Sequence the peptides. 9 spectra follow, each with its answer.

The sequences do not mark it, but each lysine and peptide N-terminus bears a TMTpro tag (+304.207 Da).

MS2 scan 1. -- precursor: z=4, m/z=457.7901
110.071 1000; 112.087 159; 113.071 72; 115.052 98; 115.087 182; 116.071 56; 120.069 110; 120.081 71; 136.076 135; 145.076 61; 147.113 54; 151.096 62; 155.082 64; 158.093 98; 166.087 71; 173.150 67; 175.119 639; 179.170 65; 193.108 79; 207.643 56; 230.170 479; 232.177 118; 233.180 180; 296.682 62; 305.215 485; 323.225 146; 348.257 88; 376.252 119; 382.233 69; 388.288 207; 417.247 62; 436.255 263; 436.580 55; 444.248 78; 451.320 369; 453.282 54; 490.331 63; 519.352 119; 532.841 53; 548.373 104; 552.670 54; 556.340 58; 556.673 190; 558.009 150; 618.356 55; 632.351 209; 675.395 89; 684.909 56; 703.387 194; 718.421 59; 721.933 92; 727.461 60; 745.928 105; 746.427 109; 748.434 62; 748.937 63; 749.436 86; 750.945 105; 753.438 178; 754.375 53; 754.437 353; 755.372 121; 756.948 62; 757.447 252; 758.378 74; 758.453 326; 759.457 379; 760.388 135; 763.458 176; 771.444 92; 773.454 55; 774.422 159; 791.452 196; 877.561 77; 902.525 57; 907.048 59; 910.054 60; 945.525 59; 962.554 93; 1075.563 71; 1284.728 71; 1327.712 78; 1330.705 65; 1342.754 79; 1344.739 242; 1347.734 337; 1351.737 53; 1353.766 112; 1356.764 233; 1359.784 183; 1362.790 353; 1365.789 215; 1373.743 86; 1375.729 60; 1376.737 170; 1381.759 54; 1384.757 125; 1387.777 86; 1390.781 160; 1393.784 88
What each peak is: 451.320 [y1 +K], 519.352 [y4^2 +PGK], 436.255 [b1 +M], 296.682 [b2^2 +R], 791.452 [b5 +GAA], 945.525 [b7 +PG], 632.351 [b3-17], 703.387 [b4-17], 774.422 [b5-17], 763.458 [a5], 112.087 [R-17 immonium], 305.215 [whole tag]
Candidate sequences: {"MRGAAPGKK": "strong, 90%"}

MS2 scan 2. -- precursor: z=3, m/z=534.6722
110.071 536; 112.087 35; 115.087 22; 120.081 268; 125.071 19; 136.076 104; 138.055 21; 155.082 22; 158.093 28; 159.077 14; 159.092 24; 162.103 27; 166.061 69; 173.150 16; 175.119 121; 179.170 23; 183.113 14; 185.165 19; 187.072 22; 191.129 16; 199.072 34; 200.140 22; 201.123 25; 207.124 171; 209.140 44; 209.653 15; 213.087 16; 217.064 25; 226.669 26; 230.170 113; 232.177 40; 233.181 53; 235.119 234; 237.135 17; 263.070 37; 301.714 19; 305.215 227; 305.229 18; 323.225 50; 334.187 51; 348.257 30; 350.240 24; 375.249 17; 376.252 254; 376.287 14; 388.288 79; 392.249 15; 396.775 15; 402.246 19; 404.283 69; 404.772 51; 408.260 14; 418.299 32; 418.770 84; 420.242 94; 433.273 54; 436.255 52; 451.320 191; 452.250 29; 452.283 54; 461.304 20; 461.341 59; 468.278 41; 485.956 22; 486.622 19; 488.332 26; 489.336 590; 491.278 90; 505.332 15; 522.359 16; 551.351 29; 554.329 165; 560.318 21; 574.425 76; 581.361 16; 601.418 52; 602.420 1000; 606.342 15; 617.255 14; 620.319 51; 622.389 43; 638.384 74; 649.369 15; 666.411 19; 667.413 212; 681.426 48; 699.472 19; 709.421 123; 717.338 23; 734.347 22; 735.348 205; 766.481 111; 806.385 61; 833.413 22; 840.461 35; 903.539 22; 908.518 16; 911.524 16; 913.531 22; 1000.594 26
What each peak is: 451.320 [y1 +K], 554.329 [y2 +C], 667.413 [y3 +L], 766.481 [y4 +V], 903.539 [y5 +H], 1000.594 [y6 +P], 376.252 [b1 +A], 489.336 [b2 +L], 602.420 [b3 +L], 699.472 [b4 +P], 418.770 [b5^2 +H], 348.257 [a1], 461.341 [a2], 574.425 [a3], 207.124 [int(PH-28)], 209.140 [int(HV-28)], 235.119 [int(PH)], 237.135 [int(HV)], 334.187 [int(PHV)], 110.071 [H immonium], 305.215 [whole tag]
Candidate sequences: {"ALLPHVLCK": "very strong, 99%"}

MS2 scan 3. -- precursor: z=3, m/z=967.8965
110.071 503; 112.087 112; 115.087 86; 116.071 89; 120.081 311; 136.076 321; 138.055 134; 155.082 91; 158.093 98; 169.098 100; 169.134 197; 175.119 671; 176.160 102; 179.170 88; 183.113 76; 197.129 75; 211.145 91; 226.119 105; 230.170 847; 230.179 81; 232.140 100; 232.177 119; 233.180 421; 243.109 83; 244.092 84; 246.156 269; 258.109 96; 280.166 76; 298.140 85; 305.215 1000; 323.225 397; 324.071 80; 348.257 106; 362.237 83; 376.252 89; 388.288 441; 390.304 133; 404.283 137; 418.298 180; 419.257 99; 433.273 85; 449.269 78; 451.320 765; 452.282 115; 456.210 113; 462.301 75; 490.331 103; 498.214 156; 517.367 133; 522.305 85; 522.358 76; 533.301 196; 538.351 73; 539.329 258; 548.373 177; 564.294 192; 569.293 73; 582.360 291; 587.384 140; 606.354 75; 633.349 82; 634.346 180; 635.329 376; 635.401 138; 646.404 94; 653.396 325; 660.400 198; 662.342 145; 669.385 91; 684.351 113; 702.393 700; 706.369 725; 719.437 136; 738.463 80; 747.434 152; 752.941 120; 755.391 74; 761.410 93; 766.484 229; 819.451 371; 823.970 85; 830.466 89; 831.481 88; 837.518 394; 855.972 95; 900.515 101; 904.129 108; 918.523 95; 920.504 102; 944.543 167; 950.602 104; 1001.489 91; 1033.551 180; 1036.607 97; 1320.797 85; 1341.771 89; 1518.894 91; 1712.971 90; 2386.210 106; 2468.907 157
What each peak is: 451.320 [y1 +K], 582.360 [y2 +M], 653.396 [y3 +A], 766.484 [y4 +L], 837.518 [y5 +A], 950.602 [y6 +I], 1320.797 [y10], 1518.894 [y12 +PT], 419.257 [b1 +N], 533.301 [b2 +N], 634.346 [b3 +T], 747.434 [b4 +L], 855.972 [b10^2], 830.466 [b5-64], 606.354 [a3], 719.437 [a4], 305.215 [whole tag]
Candidate sequences: {"NNTLM[Oxidation]GKPTEGALIALAMK": "very strong, 99%"}

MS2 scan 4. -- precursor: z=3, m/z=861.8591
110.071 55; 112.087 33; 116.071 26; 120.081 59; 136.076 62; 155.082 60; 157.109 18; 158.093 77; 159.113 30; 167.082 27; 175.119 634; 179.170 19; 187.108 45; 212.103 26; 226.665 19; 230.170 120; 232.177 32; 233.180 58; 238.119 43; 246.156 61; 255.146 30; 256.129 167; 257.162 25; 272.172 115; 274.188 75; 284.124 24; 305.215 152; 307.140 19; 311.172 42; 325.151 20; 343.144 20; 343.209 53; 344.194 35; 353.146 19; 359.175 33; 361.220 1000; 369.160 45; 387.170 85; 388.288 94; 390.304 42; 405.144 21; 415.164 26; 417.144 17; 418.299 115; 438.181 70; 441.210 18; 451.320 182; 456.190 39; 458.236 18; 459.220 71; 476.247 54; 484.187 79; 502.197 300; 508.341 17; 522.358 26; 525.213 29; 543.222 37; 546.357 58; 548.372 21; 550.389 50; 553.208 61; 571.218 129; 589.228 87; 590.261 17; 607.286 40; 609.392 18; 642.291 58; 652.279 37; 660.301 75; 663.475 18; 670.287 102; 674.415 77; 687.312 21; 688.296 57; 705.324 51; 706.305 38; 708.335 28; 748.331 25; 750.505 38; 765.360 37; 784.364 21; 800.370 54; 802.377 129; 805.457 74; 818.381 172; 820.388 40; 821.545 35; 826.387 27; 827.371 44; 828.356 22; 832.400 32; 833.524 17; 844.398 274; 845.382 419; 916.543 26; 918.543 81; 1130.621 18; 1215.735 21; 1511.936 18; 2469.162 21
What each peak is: 451.320 [y1 +K], 550.389 [y2 +V], 663.475 [y3 +L], 750.505 [y4 +S], 821.545 [y5 +A], 833.524 [y10^2], 418.299 [b1 +I], 546.357 [b2 +Q], 674.415 [b3 +Q], 805.457 [b4 +M], 918.543 [b5 +L], 1130.621 [b7 +PD], 390.304 [a1], 305.215 [whole tag]
Candidate sequences: {"IQQMLPDKSIASLVK": "strong, 90%"}

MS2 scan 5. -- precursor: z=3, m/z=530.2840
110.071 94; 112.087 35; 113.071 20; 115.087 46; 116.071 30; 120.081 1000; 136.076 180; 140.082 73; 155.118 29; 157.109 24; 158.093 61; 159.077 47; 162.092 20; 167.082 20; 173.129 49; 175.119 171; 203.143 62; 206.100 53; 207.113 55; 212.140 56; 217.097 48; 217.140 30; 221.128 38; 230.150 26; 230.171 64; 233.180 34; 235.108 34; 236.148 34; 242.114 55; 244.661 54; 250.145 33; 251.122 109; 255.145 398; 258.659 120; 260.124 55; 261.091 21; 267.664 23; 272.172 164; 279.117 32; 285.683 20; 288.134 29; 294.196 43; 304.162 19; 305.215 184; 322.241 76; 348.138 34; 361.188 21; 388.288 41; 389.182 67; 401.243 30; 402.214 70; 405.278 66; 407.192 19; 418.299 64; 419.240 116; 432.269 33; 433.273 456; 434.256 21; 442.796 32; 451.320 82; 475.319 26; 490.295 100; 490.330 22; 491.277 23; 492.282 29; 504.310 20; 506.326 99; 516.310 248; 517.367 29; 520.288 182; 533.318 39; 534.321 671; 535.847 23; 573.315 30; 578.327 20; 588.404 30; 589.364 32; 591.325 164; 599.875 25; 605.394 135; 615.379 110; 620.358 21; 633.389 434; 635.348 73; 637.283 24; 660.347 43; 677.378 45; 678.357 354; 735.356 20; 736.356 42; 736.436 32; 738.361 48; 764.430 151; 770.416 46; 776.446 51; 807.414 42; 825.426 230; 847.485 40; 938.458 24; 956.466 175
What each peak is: 175.119 [y1 +R], 272.172 [y2 +P], 419.240 [y3 +F], 520.288 [y4 +T], 591.325 [y5 +A], 678.357 [y6 +S], 825.426 [y7 +F], 956.466 [y8 +M], 433.273 [b1 +Q], 534.321 [b2 +T], 633.389 [b3 +V], 764.430 [b4 +M], 157.109 [y1-18], 158.093 [y1-17], 255.145 [y2-17], 402.214 [y3-17], 573.315 [y5-18], 660.347 [y6-18], 807.414 [y7-18], 938.458 [y8-18], 516.310 [b2-18], 615.379 [b3-18], 405.278 [a1], 506.326 [a2], 605.394 [a3], 736.436 [a4], 159.077 [int(SA)], 207.113 [int(FS-28)], 217.097 [int(FS-18)], 235.108 [int(FS)], 242.114 [int(SAT-18)], 251.122 [int(MF-28)], 260.124 [int(SAT)], 279.117 [int(MF)], 407.192 [int(FSAT)], 112.087 [R-17 immonium], 120.081 [F immonium], 305.215 [whole tag]
Candidate sequences: {"QTVMFSATFPR": "very strong, 99%"}

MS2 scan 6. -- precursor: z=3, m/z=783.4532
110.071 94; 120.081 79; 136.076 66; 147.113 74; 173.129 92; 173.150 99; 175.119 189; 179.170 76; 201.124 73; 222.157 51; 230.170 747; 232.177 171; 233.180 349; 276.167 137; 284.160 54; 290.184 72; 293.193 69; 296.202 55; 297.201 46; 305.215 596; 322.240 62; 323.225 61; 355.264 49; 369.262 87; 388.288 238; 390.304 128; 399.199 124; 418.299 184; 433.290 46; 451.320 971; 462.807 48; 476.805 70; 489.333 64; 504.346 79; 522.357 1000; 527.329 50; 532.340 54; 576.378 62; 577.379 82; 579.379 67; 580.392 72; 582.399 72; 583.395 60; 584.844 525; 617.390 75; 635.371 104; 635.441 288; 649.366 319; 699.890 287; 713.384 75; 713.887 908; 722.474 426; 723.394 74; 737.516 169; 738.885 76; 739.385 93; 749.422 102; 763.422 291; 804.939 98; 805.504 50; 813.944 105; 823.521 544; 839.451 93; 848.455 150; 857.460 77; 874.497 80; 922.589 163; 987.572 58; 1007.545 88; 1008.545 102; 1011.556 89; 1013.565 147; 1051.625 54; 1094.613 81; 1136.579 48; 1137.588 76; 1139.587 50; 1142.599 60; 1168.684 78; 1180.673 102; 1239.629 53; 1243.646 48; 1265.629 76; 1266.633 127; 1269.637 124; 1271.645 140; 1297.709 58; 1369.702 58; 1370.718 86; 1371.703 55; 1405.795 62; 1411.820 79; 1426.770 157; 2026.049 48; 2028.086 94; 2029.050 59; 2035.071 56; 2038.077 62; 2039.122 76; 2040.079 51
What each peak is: 451.320 [y1 +K], 522.357 [y2 +A], 635.441 [y3 +L], 722.474 [y4 +S], 823.521 [y5 +T], 922.589 [y6 +V], 1051.625 [y7 +E], 1180.673 [y8 +E], 737.516 [b1 +K], 369.262 [b1^2], 433.290 [b2^2 +Q], 476.805 [b3^2 +S], 527.329 [b4^2 +T], 1168.684 [b5 +D], 584.844 [b5^2], 649.366 [b6^2 +E], 1426.770 [b7 +E], 713.887 [b7^2], 763.422 [b8^2 +V], 813.944 [b9^2 +T], 857.460 [b10^2 +S], 504.346 [y2-18], 805.504 [y5-18], 804.939 [b9-18^2], 848.455 [b10-18^2], 173.129 [int(VT-28)], 201.124 [int(VT)], 305.215 [whole tag]
Candidate sequences: {"KQSTDEEVTSLAK": "very strong, 99%"}

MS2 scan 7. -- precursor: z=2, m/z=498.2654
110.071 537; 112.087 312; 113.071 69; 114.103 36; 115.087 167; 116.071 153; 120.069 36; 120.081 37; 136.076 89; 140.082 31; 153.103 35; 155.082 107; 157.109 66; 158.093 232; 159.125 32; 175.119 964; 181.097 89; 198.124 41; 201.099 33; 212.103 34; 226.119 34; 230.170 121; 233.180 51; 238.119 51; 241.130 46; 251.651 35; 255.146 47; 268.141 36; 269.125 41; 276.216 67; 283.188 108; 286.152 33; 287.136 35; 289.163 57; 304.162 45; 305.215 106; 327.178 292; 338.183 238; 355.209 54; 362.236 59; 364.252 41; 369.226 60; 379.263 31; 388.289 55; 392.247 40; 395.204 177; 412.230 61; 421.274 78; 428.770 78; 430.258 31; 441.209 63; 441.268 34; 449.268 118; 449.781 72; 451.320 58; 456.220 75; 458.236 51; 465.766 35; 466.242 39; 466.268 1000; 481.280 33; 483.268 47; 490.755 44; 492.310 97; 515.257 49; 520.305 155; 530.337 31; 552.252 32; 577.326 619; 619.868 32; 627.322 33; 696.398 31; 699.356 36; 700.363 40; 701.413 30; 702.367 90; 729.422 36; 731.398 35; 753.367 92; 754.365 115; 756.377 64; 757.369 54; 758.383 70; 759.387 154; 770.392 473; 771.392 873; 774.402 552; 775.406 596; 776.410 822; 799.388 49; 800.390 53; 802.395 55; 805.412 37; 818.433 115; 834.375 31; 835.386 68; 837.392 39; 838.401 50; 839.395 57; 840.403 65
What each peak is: 175.119 [y1 +R], 362.236 [b1 +G], 449.268 [b2 +S], 520.305 [b3 +A], 577.326 [b4 +G], 157.109 [y1-18], 158.093 [y1-17], 355.209 [y3-64], 412.230 [y4-64], 483.268 [y5-64], 421.274 [a2], 492.310 [a3], 466.268 [parent-64^2], 112.087 [R-17 immonium], 305.215 [whole tag]
Candidate sequences: {"GSAGPM[Oxidation]R": "strong, 95%"}

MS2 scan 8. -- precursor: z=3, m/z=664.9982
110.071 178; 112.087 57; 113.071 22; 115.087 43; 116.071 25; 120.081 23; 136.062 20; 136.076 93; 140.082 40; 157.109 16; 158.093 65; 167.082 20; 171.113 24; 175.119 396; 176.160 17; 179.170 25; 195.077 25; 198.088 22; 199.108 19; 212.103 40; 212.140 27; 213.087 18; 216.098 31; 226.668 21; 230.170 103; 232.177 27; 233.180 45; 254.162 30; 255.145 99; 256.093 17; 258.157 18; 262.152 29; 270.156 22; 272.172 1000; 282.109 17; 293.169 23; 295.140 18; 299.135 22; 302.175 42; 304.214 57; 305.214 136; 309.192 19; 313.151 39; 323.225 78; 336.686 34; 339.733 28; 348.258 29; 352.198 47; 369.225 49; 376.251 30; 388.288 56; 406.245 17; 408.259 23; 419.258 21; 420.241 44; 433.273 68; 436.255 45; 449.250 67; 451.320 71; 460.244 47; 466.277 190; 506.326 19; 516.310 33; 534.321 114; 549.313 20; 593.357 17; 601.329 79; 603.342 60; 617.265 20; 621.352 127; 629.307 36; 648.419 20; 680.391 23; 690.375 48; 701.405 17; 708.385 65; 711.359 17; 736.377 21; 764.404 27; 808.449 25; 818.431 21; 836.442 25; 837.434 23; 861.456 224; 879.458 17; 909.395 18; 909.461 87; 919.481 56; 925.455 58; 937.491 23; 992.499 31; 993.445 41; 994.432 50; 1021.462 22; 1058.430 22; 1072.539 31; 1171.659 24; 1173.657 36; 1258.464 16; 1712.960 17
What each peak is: 175.119 [y1 +R], 272.172 [y2 +P], 369.225 [y3 +P], 466.277 [y4 +P], 711.359 [y6 +NM], 909.461 [y8 +PT], 376.251 [b1 +A], 433.273 [b2 +G], 534.321 [b3 +T], 621.352 [b4 +S], 708.385 [b5 +S], 836.442 [b6 +Q], 937.491 [b7 +T], 157.109 [y1-18], 158.093 [y1-17], 254.162 [y2-18], 255.145 [y2-17], 352.198 [y3-17], 449.250 [y4-17], 992.499 [y9-64], 516.310 [b3-18], 603.342 [b4-18], 690.375 [b5-18], 818.431 [b6-18], 919.481 [b7-18], 348.258 [a1], 506.326 [a3], 593.357 [a4], 680.391 [a5], 808.449 [a6], 171.113 [int(PT-28)], 198.088 [int(SQ-18)], 199.108 [int(PT)], 216.098 [int(SQ)], 295.140 [int(PTN-18)], 313.151 [int(PTN)], 112.087 [R-17 immonium], 305.214 [whole tag]
Candidate sequences: {"AGTSSQTM[Oxidation]PTNMPPPR": "strong, 95%"}

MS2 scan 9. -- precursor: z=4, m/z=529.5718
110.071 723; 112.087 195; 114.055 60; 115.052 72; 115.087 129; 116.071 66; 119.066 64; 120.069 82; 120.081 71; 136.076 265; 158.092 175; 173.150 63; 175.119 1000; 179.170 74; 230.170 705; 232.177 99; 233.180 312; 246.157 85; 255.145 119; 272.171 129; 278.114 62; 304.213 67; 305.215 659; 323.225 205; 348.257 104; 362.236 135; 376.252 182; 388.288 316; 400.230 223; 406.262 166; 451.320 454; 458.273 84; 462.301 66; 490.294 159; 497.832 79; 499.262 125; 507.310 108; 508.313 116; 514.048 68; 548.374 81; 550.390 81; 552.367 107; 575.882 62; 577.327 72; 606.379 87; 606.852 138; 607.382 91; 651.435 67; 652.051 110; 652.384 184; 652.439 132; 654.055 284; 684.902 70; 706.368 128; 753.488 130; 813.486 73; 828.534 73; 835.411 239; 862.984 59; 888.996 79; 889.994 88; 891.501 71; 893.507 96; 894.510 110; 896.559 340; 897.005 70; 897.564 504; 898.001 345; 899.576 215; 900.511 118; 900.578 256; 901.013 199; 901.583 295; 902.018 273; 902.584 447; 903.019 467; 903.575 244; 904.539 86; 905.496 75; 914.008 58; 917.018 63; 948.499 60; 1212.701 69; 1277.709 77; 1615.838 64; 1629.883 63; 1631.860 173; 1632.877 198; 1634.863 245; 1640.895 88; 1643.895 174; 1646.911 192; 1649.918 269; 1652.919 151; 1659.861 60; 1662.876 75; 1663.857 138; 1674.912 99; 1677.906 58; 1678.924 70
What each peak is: 175.119 [y1 +R], 304.213 [y2^2 +K], 362.236 [b1 +G], 490.294 [b2 +Q], 577.327 [b3 +S], 706.368 [b4 +E], 835.411 [b5 +E], 948.499 [b6 +I], 158.092 [y1-17], 575.882 [y4-17^2], 462.301 [a2], 112.087 [R-17 immonium], 305.215 [whole tag]
Candidate sequences: {"GQSEEIQKKR": "strong, 90%"}

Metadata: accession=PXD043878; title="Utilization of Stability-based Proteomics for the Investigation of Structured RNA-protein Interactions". Organism(s): Homo sapiens. Sample conditions: strain: LNCaP; material: nuclear lysate. Proteins were cut into peptides with trypsin. Spectra from Orbitrap Exploris 480, fragmentation method HCD.